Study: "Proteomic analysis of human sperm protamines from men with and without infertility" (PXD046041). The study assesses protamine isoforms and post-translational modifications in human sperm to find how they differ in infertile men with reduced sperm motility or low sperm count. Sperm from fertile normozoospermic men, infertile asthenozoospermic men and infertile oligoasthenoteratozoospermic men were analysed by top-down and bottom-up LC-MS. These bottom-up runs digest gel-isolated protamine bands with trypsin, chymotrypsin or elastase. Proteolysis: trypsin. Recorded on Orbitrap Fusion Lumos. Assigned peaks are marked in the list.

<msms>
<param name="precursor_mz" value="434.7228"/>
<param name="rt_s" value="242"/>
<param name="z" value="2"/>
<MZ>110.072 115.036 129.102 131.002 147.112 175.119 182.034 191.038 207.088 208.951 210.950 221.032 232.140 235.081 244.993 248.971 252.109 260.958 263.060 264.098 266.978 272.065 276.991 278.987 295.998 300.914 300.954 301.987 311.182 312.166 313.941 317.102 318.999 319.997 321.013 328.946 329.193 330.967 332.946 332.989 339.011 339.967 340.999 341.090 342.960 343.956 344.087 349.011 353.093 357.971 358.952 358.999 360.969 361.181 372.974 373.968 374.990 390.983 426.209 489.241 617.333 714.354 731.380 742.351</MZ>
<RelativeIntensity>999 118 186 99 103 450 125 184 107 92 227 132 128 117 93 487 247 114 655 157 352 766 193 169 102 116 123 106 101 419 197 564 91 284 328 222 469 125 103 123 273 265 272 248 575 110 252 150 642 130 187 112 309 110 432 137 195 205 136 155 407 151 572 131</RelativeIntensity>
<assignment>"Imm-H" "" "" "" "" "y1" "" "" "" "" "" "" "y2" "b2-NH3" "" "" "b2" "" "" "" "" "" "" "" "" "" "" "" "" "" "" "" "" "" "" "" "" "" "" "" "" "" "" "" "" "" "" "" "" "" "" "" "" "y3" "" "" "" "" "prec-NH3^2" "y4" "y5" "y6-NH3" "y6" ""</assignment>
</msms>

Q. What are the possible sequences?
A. HNKQEGR 99%

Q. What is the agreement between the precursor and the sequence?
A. Error -0.1 ppm vs. calculated m/z 434.7228.

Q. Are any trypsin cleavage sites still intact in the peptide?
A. Total missed: 1 (after K3).